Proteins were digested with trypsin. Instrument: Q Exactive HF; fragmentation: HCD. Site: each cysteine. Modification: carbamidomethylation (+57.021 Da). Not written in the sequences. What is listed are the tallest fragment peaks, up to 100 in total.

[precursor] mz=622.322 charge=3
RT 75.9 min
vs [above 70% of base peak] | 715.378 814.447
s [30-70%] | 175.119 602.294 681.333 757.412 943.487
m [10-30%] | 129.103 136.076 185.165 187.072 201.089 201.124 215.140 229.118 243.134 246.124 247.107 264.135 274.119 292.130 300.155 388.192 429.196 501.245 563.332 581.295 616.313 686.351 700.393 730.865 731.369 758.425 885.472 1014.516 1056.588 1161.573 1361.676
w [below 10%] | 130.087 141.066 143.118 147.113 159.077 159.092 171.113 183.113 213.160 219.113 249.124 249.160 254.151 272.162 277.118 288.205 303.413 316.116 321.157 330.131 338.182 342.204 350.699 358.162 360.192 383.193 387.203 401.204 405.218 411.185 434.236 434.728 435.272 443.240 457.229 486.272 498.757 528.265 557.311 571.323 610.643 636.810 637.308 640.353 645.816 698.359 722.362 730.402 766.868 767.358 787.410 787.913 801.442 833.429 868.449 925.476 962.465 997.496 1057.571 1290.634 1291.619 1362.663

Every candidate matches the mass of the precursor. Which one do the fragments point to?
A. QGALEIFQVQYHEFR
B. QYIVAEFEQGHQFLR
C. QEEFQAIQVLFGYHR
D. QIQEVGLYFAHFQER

Select B (QYIVAEFEQGHQFLR).

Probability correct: 99%
Fragment assignments: 136.076: imm. Y, 175.119: y1, 264.135: a2, 274.119: b2-H2O, 288.205: y2, 292.130: b2, 300.155: int(VAE), 350.699: y5^2, 387.203: b3-H2O, 388.192: b3-NH3, 405.218: b3, 434.728: y7-NH3^2, 435.272: y3, 443.240: y7^2, 486.272: b4-H2O, 498.757: y8-H2O^2, 557.311: b5-H2O, 563.332: y4, 581.295: y9^2, 616.313: parent-H2O^3, 636.810: y10-H2O^2, 637.308: y10-NH3^2, 645.816: y10^2, 681.333: y11^2, 686.351: b6-H2O, 700.393: y5, 722.362: y12-NH3^2, 730.865: y12^2, 731.369: y12^2 iso1, 757.412: y6, 787.410: y13^2, 787.913: y13^2 iso1, 833.429: b7-H2O, 868.449: y7-NH3, 885.472: y7, 962.465: b8-H2O, 997.496: y8-NH3, 1014.516: y8, 1161.573: y9, 1290.634: y10, 1361.676: y11